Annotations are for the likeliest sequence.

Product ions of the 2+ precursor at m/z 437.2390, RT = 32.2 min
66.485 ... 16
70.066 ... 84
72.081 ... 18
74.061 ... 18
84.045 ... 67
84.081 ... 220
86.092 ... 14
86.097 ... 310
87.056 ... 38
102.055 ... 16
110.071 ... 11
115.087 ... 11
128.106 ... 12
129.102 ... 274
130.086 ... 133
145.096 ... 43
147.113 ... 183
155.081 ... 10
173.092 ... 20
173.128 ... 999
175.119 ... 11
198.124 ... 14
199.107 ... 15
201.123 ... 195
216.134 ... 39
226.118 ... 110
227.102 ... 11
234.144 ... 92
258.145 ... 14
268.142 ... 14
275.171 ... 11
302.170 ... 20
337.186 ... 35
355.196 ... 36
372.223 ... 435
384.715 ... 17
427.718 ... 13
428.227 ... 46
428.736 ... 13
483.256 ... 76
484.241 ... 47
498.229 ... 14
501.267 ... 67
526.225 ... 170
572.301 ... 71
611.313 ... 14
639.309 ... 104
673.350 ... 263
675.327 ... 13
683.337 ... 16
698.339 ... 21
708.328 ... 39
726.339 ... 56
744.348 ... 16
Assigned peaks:
mz,ion
70.066,Imm-P
74.061,Imm-T
84.045,Imm-E-H2O
84.081,Imm-K-NH3
86.097,Imm-L/I
102.055,Imm-E
129.102,y1-H2O
130.086,y1-NH3
145.096,int(TA-CO)
147.113,y1
155.081,int(TA-H2O)
173.092,int(TA)
173.128,a2
198.124,int(PQ-CO)
199.107,int(EP-CO)
201.123,b2
226.118,int(PQ)
227.102,int(EP)
258.145,y2-NH3
275.171,y2
302.170,b3
355.196,b4-H2O
372.223,y3
384.715,y7-H2O²⁺
428.227,prec-H2O²⁺
483.256,y4-H2O
484.241,b5-H2O
501.267,y4
572.301,y5
673.350,y6
Putative peptide: SLTAEPQK
Confidence: 99%
Next best: none
Molecular formula: C37H64N10O14
Error: +3.5 ppm
Share of listed intensity explained: 83%
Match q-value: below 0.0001
Measured neutral mass: 872.463 Da
Stretches of unproven order: S1-L2

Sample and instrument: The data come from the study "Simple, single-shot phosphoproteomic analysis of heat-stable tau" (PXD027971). Species in the dataset: Macaca mulatta and Rattus norvegicus. Proteins were cut into peptides with trypsin. Recorded on Q Exactive.